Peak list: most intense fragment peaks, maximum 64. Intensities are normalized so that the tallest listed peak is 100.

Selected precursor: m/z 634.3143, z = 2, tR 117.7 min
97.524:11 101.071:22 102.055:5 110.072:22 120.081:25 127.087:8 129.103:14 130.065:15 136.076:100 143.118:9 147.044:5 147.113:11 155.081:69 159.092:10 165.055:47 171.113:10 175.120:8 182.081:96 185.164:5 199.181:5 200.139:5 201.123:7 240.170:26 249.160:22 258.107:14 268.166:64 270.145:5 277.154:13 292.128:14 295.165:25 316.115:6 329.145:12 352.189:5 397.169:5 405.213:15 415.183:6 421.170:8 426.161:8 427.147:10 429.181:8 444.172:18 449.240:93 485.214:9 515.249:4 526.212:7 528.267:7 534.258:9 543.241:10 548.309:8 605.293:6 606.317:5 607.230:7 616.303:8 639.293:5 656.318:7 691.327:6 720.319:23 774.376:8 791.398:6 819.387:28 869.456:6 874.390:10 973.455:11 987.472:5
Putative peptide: LYQEADVPGLY
Est. probability: 99%
Other possibilities: none
Chemical formula: C59H86N12O19 | Error: +0.7 ppm | Bond coverage: 9 of 10 | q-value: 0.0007 | Neutral mass: 1266.614 Da
Matched peaks: 136.076 Imm-Y; 182.081 y1; 449.240 y4; 155.081 int. PG; 268.166 int. PGL; 819.387 b7; 295.165 y2; 720.319 b6; 101.071 Imm-Q; 249.160 a2; 444.172 int. QEAD; 405.213 b3; 292.128 int. YQ; 258.107 int. QE; 277.154 b2; 329.145 int. QEA; 973.455 b9; 171.113 int. GL; 534.258 b4; 143.118 int. GL-28; 421.170 int. YQE; 548.309 y5; 127.087 int. PG-28; 605.293 b5; 316.115 int. EAD; 415.183 int. EADV; 791.398 a7; 102.055 Imm-E; 352.189 y3

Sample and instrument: The material is from Arabidopsis thaliana. The sample: material: seedlings; time: 8 days growth, 6 h biotin labelling; medium: liquid medium; extract: streptavidin-purified biotinylated proteins, on-bead trypsin digest. Protease used: trypsin. Recorded on Q Exactive Plus.